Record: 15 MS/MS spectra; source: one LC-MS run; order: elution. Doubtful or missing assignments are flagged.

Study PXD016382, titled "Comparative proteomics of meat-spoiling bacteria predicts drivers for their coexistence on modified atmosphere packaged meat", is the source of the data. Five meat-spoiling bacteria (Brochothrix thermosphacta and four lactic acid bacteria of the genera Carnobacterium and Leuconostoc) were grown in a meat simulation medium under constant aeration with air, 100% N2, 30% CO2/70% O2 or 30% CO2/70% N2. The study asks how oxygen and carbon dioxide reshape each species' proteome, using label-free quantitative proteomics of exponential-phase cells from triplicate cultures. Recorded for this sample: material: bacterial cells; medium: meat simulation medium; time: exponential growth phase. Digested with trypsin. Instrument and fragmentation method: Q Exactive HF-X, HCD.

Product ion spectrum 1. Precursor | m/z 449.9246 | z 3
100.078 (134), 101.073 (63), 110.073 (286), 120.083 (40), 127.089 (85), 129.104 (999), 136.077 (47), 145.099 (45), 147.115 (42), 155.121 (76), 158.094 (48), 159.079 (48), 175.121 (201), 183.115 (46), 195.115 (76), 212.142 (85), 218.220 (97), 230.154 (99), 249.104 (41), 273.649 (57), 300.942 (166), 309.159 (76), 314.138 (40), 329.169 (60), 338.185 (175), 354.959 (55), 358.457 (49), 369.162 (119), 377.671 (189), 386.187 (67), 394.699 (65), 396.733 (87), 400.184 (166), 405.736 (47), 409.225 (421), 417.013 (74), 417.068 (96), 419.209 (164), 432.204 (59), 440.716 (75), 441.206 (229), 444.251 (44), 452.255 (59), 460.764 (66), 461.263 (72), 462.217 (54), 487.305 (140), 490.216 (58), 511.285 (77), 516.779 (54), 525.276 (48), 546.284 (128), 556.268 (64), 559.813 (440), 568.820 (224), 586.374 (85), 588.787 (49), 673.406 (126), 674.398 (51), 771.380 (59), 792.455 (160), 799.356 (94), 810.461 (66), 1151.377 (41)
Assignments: y10^2 at 559.813, immonium H at 110.073, y1 at 175.121, b6^2 at 338.185, y7-H2O at 792.455, y4 at 487.305, y6 at 673.406, b2 at 230.154, y7-H2O^2 at 396.733, y5 at 586.374, b2-H2O at 212.142, y9^2 at 511.285, internal-PT[Dehydrated]Q at 309.159, y8-H2O^2 iso1 at 461.263, y8-H2O^2 at 460.764, y7 at 810.461, immonium Q at 101.073, y1-NH3 at 158.094, y7^2 at 405.736, prec-NH3^3 at 444.251
Call: TKPT[Dehydrated]QHSVAQLR - 0.70

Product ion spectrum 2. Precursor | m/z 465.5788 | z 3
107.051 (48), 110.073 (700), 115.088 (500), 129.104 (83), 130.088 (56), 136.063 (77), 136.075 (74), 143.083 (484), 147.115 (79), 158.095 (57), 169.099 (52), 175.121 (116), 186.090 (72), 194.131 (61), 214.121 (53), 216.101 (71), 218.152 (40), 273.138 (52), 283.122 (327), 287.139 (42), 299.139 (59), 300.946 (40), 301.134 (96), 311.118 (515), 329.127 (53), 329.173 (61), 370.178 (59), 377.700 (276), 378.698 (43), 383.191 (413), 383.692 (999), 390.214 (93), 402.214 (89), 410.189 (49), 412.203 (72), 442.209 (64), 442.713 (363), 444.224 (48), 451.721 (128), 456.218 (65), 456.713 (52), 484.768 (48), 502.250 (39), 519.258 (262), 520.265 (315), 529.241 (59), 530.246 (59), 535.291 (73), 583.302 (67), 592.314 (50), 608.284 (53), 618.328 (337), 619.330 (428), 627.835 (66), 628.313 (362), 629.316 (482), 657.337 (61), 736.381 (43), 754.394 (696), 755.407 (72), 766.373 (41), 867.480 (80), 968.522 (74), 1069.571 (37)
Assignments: no assignments
Call: unassigned

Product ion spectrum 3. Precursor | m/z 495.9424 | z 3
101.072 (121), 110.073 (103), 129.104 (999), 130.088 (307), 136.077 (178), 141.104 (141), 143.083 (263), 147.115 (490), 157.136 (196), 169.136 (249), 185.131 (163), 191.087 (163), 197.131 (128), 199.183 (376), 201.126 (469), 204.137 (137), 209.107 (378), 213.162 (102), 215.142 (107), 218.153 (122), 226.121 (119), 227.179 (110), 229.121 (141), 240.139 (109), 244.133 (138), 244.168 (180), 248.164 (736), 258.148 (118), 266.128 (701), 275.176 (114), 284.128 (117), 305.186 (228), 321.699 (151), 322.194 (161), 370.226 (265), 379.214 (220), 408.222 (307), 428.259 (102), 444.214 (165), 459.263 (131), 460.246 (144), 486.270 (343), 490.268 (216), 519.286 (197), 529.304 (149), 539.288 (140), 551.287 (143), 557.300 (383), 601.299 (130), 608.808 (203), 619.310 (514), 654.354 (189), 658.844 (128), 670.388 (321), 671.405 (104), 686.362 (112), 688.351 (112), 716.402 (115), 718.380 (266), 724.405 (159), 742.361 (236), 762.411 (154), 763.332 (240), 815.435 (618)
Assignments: y1-H2O at 129.104, y7 at 815.435, y5 at 619.310, y1 at 147.115, b5 at 557.300, b6 at 670.388, y1-NH3 at 130.088, y7^2 at 408.222, y6 at 718.380, y4 at 490.268, a2 at 157.136, internal-ADKE at 444.214, b2 at 185.131, a5 at 529.304, b5-H2O at 539.288, y5-H2O at 601.299, immonium Q at 101.072, y2-NH3 at 258.148, y2 at 275.176, y12^2 at 686.362, b4 at 428.259
Call: IADKEIPVENTQK isolated at M+1 - 0.99
Calculated mass: 1483.7882 Da; Organism: Leuconostoc gasicomitatum; Order not fixed by the main ion series: D3-K4, N10-T11

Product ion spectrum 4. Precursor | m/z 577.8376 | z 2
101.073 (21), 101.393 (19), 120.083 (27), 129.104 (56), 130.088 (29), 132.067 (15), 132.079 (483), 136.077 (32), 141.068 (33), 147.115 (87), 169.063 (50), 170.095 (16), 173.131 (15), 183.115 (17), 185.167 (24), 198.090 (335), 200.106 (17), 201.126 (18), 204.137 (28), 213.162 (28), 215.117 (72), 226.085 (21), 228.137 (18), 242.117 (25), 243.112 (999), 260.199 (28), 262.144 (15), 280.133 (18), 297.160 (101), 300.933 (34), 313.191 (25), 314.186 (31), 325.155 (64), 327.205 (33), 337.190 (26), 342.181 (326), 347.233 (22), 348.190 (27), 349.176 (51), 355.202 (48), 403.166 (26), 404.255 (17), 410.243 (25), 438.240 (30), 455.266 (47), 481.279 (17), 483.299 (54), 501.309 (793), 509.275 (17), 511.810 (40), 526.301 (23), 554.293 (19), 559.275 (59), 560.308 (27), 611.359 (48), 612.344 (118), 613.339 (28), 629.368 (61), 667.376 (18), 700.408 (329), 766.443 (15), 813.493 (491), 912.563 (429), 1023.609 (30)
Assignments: b2 at 243.112, y5 at 501.309, y8 at 813.493, y9 at 912.563, y7 at 700.408, b3 at 342.181, y6-NH3 at 612.344, internal-AQP at 297.160, y1 at 147.115, a2 at 215.117, b3-NH3 at 325.155, y6 at 629.368, y1-H2O at 129.104, y5-H2O at 483.299, y6-H2O at 611.359, internal-PGSI at 355.202, b4 at 455.266, y10-H2O^2 at 511.810, a3 at 314.186, b4-NH3 at 438.240, y1-NH3 at 130.088, internal-VL at 213.162, y2 at 260.199, internal-LAQ at 313.191, internal-PGS at 242.117, internal-LAQP at 410.243, internal-VL-CO at 185.167, b5 at 526.301, y3 at 347.233, b2-NH3 at 226.085, immonium Q at 101.073, internal-SI at 201.126, internal-QV at 228.137, internal-AQ at 200.106, b5-NH3 at 509.275, internal-SI-H2O at 183.115, y4 at 404.255, internal-SI-CO at 173.131
Call: [Carbamidomethyl]-GQVLAQPGSIK - 0.55

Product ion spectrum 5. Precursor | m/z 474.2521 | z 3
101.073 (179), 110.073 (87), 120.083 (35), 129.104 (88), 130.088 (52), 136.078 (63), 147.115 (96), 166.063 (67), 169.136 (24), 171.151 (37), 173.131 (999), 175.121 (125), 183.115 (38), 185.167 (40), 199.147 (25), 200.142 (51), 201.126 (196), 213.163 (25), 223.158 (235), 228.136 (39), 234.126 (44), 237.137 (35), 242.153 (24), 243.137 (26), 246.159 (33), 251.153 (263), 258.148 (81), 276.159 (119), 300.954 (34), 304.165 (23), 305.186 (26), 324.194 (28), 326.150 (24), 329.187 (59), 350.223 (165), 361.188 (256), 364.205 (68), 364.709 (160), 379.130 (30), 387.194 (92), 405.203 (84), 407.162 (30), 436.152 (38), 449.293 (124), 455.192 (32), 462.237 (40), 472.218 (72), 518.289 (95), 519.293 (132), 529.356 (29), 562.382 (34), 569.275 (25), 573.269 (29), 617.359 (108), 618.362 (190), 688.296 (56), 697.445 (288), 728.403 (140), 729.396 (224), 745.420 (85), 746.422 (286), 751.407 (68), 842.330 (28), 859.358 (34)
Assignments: b2 at 251.153, y3 at 361.188, a2 at 223.158, b3 at 350.223, y1 at 175.121, b4 at 449.293, immonium H at 110.073, y6 at 688.296, y4 at 462.237, b5 at 562.382, y8 at 859.358, y5-H2O at 573.269, y8-NH3 at 842.330, y2 at 304.165
Call: IHVVLGND[Dehydrated]ETGER - 0.45; or IHVVLGNDE[Dehydrated]TGER - 0.40
The site of the modification is ambiguous.
Organism: Leuconostoc gelidum

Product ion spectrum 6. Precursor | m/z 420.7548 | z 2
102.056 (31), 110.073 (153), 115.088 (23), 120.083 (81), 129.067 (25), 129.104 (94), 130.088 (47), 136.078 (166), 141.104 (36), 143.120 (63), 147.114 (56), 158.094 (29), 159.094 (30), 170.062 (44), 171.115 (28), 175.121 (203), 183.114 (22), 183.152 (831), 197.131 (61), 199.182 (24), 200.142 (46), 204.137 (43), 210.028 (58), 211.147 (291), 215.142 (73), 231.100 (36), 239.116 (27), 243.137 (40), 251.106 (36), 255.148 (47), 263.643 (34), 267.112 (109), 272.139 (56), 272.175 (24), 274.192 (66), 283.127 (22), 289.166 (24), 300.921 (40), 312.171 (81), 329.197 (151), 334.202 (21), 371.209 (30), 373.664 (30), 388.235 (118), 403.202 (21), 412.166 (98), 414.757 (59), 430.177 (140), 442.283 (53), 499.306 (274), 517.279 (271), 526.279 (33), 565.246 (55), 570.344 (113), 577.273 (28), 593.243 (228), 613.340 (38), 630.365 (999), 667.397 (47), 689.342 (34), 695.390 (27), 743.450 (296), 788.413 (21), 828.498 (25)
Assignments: y5 at 630.365, a2 at 183.152, y6 at 743.450, b2 at 211.147, y4 at 517.279, y1 at 175.121, y3 at 388.235, internal-IE-CO at 215.142, y2-NH3 at 272.139, internal-IE at 243.137, y5-NH3 at 613.340, immonium E at 102.056, y3-NH3 at 371.209, y1-NH3 at 158.094, y2 at 289.166
Call: PIIEVNR - 0.99
Calculated mass: 839.4865 Da; Organism: Leuconostoc gasicomitatum; Order not fixed by the main ion series: none

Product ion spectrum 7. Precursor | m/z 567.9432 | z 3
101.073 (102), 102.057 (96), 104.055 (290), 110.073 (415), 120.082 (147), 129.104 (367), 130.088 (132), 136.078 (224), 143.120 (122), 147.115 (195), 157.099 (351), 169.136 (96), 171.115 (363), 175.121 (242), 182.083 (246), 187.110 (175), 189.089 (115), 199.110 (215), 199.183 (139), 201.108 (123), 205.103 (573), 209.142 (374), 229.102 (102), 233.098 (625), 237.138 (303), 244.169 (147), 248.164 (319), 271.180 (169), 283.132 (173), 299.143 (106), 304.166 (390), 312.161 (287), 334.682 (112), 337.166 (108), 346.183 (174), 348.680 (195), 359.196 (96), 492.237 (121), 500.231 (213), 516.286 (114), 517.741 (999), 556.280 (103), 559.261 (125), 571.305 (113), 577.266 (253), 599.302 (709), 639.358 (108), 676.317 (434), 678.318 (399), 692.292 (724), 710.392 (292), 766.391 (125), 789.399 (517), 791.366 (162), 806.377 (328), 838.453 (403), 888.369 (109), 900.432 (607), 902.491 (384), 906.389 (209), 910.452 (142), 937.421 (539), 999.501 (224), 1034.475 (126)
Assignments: y6 at 692.292, b6 at 599.302, immonium H at 110.073, y2 at 304.166, y15-H2O^2 at 806.377, internal-PVD at 312.161, y5 at 577.266, y1 at 175.121, immonium Y at 136.078, b5 at 500.231, y8 at 906.389, b7^2 at 348.680, y7 at 791.366, b9 at 910.452, y5-H2O at 559.261, a6 at 571.305, y8-H2O at 888.369, b4 at 337.166, a2 at 101.073, immonium E at 102.057
Call: AGHAYVPVDVN[Deamidated]SADER isolated at M+1 - 0.90
Calculated mass: 1699.7802 Da; Order not fixed by the main ion series: A1-A4, S12-D14

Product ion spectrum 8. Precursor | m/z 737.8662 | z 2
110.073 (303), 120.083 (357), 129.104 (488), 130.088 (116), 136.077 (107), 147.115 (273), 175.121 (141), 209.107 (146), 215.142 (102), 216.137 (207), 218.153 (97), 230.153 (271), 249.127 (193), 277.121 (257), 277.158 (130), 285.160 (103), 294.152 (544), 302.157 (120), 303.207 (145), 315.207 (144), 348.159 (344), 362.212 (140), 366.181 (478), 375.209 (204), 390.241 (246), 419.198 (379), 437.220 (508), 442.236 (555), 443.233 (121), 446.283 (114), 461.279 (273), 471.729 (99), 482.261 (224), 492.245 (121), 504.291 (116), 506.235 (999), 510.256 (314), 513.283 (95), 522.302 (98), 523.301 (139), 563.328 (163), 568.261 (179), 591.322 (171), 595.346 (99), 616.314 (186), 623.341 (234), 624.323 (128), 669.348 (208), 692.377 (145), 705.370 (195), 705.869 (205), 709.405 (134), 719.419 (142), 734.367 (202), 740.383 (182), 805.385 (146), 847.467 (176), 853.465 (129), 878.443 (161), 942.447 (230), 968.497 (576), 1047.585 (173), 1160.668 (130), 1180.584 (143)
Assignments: y4 at 506.235, b9 at 968.497, y4-CH4SO at 442.236, y2 at 294.152, internal-HALD at 437.220, y1-H2O at 129.104, b4 at 419.198, immonium F at 120.083, b3 at 348.159, immonium H at 110.073, y1 at 147.115, y2-CH4SO at 230.153, b2 at 277.121, y8 at 942.447, b6 at 669.348, prec-CH4SO^2 iso1 at 705.869, prec-CH4SO^2 at 705.370, a2 at 249.127, b7 at 740.383, y8-CH4SO at 878.443, y7 at 805.385, b11 at 1180.584, b8 at 853.465, y1-NH3 at 130.088, y8^2 at 471.729
Call: FEAAIHALDPDM[Oxidation]K isolated at M+1 - 0.99
Calculated mass: 1472.6970 Da; Order not fixed by the main ion series: F1-E2, P10-D11

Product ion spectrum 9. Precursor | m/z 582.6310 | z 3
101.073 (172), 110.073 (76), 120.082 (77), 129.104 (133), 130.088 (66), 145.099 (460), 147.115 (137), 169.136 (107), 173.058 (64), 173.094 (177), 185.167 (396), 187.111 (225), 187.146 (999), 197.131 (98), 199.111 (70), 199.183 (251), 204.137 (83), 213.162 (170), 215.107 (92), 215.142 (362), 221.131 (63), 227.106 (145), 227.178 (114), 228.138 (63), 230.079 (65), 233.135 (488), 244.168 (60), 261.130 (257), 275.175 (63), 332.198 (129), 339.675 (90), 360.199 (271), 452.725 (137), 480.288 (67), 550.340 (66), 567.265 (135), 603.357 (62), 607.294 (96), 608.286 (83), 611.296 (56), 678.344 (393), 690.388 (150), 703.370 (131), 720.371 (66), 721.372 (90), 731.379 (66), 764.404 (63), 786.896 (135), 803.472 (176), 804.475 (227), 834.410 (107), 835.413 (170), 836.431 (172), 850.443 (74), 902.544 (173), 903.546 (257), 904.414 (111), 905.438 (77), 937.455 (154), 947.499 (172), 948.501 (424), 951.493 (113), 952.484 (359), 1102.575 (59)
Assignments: a2 at 145.099, y9-H2O iso1 at 948.501, b2 at 173.094, immonium Q at 101.073, y9-H2O at 947.499, y6-H2O at 690.388, y1 at 147.115, y14^2 at 786.896, y1-H2O at 129.104, immonium F at 120.082, immonium H at 110.073, y4 at 480.288, y1-NH3 at 130.088, y10 at 1102.575
Call: TANDIQHEGAIDFSVK isolated at M+1 - 0.65

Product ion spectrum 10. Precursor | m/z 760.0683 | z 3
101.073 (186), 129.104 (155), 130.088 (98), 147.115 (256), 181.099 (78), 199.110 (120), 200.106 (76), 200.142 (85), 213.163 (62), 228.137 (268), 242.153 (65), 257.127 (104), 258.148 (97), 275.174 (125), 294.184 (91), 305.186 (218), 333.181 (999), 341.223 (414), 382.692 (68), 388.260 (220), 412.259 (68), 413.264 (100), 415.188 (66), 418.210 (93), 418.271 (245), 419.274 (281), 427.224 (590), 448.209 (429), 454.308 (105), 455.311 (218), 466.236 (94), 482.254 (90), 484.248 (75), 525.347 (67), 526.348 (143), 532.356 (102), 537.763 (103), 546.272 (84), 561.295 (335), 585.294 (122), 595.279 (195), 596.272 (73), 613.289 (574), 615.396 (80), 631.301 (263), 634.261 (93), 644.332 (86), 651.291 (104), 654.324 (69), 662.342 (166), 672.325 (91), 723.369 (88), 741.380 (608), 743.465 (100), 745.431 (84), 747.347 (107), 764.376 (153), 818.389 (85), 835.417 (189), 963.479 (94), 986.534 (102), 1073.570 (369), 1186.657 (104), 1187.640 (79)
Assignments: internal-NIL at 341.223, y9 at 1073.570, y1 at 147.115, y3 at 388.260, b7 at 835.417, a1 at 101.073, y1-H2O at 129.104, b6 at 764.376, y2 at 275.174, b6-NH3 at 747.347, b5 at 651.291, y10 at 1186.657, b9-NH3^2 at 537.763, y8 at 986.534, y1-NH3 at 130.088, y2-NH3 at 258.148, b8 at 963.479, b5-NH3 at 634.261, b7^2 at 418.210, b7-NH3 at 818.389, b9^2 at 546.272, b6^2 at 382.692
Call: QHQEQLAQQLSDQQNILQK isolated at M+1 - 0.99
Calculated mass: 2276.1509 Da; Order not fixed by the main ion series: Q1-Q5, D12-I16

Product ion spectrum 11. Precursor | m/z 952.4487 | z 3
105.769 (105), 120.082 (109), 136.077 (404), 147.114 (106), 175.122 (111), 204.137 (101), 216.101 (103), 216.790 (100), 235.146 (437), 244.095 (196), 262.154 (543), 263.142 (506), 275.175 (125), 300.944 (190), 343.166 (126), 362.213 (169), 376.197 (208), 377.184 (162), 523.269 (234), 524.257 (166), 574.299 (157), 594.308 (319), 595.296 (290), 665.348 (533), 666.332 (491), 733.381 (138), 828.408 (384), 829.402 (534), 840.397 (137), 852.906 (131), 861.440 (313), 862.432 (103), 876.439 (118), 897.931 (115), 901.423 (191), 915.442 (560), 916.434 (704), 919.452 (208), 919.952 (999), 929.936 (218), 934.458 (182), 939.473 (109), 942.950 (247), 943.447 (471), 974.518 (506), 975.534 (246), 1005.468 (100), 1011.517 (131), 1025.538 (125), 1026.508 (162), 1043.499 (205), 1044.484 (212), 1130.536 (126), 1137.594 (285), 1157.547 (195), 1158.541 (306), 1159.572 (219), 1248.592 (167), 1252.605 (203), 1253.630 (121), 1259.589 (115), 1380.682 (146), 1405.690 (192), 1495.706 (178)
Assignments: y8 at 915.442, y2 at 262.154, y6 at 665.348, b8 at 974.518, b2 at 263.142, a2 at 235.146, immonium Y at 136.077, y7 at 828.408, y5 at 594.308, b7 at 861.440, y10 at 1158.541, b9 at 1137.594, y4 at 523.269, y3 at 376.197, y9 at 1043.499, b10 at 1252.605, internal-DQ at 244.095, b12 at 1495.706, b3 at 362.213, b11 at 1380.682, b6 at 733.381, b14-H2O^2 at 840.397, y19^2 at 1130.536, b15-H2O^2 at 897.931, y11 at 1259.589, y1 at 175.122, immonium F at 120.082, internal-QS at 216.101, b17-H2O^2 at 1005.468
Call: VYVYAHQIYDQDTTN[Deamidated]QSYAAFNSR - 0.55; or VYVYAHQIYDQDTTNQSYAAFN[Deamidated]SR - 0.30; or VYVYAHQIYDQDTTNQ[Deamidated]SYAAFNSR - 0.10
The site of the modification is ambiguous.

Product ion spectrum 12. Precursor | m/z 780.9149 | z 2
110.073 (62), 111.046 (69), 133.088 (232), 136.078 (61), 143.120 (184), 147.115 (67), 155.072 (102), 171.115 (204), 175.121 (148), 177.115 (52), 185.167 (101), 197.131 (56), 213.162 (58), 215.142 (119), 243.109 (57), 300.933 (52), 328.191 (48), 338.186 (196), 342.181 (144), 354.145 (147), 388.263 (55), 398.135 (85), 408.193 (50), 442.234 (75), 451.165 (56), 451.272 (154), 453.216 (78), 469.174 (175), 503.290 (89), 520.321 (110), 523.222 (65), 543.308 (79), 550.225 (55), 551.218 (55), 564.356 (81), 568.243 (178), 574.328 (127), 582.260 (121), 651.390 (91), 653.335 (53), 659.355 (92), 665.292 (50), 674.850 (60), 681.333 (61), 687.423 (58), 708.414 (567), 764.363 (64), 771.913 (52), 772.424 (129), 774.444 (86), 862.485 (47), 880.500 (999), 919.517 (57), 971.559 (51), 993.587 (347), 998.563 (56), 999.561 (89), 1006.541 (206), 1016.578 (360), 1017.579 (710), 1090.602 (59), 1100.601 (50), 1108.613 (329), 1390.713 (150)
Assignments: y8 at 880.500, y6 at 708.414, y9 at 993.587, y10 at 1108.613, b2 at 171.115, y2 at 338.186, a2 at 143.120, b6 at 568.243, y3 at 451.272, y13 at 1390.713, y1 at 175.121, internal-AD[Dehydrated]GQ at 354.145, internal-LT at 215.142, y5 at 651.390, internal-D[Dehydrated]GQD at 398.135, y4 at 564.356, b5 at 453.216, b8-H2O at 764.363, immonium Y at 136.078, b7 at 681.333, y10-H2O at 1090.602, internal-LT-H2O at 197.131, b6-NH3 at 551.218, a7 at 653.335, prec-H2O^2 at 771.913, y8-H2O at 862.485
Call: VAD[Dehydrated]GQDLTAGSIIYR - 0.85
Calculated mass: 1559.7944 Da; Order not fixed by the main ion series: V1-A2, D3-Q5, T8-A9

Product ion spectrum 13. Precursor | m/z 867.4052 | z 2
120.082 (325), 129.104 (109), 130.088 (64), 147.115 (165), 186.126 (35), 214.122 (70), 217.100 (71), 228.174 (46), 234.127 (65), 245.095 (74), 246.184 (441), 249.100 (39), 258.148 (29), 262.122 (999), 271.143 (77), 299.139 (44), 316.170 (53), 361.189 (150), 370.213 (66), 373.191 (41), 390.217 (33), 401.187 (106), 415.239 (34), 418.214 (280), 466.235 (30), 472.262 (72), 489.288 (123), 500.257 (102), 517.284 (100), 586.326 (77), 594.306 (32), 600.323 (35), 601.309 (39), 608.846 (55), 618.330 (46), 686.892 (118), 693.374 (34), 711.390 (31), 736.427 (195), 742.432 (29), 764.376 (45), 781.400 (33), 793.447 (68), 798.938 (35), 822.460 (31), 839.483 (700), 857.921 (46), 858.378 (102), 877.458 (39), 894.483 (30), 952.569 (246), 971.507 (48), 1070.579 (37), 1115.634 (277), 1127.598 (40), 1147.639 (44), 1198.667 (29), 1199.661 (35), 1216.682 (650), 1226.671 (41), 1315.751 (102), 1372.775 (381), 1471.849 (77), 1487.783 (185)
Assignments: immonium F at 120.082, y1 at 147.115, y1-H2O at 129.104, prec-NH3^2 at 858.378, y1-NH3 at 130.088, b2-NH3 at 249.100, y4 at 466.235
Call: QHGDDSGATLGDIFGDK isolated at M+1 - 0.35

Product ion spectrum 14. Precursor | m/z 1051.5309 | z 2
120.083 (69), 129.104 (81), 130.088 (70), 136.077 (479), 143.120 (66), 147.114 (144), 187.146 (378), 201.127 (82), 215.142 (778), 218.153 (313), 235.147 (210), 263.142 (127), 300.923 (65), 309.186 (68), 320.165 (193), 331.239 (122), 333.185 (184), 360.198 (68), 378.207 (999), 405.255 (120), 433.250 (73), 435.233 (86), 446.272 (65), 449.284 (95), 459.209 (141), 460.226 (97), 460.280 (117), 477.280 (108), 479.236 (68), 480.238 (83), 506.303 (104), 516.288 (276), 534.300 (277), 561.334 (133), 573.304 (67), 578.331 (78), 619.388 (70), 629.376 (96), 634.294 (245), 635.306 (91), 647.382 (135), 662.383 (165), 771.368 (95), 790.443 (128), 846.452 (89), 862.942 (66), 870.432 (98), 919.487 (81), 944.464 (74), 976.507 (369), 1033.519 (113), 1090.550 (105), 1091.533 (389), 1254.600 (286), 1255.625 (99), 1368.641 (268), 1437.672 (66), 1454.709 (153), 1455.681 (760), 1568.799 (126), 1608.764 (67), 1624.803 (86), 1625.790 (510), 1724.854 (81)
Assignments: b3 at 378.207, b2 at 215.142, y13 at 1455.681, y15 at 1625.790, immonium Y at 136.077, y10 at 1091.533, a2 at 187.146, y9 at 976.507, y2 at 218.153, y11 at 1254.600, b5 at 534.300, b5-H2O at 516.288, y12 at 1368.641, internal-YV-CO at 235.147, internal-YVG at 320.165, y6 at 662.383, y1 at 147.114, b6 at 647.382, y5 at 561.334, y7 at 790.443, internal-YV at 263.142, y3 at 331.239, y4 at 460.280, b4 at 477.280, a5 at 506.303, b6-H2O at 629.376, a4 at 449.284, y9-NH3^2 at 480.238, y2-NH3 at 201.127, y16 at 1724.854, y8 at 919.487, y1-H2O at 129.104, y17^2 at 944.464, internal-LYVG at 433.250, y1-NH3 at 130.088, a6 at 619.388, b3-H2O at 360.198, y15-NH3 at 1608.764, y16^2 at 862.942, y13-H2O at 1437.672
Call: TLYVGISNYN[Deamidated]GEQTTEIAK - 0.99
Calculated mass: 2101.0215 Da; Organism: Leuconostoc gasicomitatum; Order not fixed by the main ion series: T1-L2

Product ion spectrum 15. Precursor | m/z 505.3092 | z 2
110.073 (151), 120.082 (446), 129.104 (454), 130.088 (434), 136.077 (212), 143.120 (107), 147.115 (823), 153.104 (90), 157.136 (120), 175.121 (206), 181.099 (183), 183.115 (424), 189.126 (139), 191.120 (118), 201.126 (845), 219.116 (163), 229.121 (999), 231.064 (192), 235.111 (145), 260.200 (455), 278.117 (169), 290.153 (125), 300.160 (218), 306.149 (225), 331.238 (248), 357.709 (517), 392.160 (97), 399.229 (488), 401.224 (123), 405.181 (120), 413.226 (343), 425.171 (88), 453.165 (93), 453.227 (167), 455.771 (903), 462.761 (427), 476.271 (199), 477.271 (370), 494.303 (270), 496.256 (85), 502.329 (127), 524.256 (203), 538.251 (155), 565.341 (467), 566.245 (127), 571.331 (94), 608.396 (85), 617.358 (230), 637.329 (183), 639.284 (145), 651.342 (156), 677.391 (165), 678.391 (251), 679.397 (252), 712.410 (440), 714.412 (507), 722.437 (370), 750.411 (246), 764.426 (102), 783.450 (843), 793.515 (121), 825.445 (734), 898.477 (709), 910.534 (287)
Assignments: y8^2 at 455.771, y1 at 147.115, y6^2 at 357.709, y6 at 714.412, y7^2 at 399.229, y2 at 260.200, y1-H2O at 129.104, y1-NH3 at 130.088, y8 at 910.534, b7 at 750.411, y5 at 617.358, b6 at 637.329, y4 at 502.329, internal-T[Dehydrated]PDE at 425.171
Call: VLT[Dehydrated]PDEILK - 0.90
Calculated mass: 1008.5855 Da; Order not fixed by the main ion series: none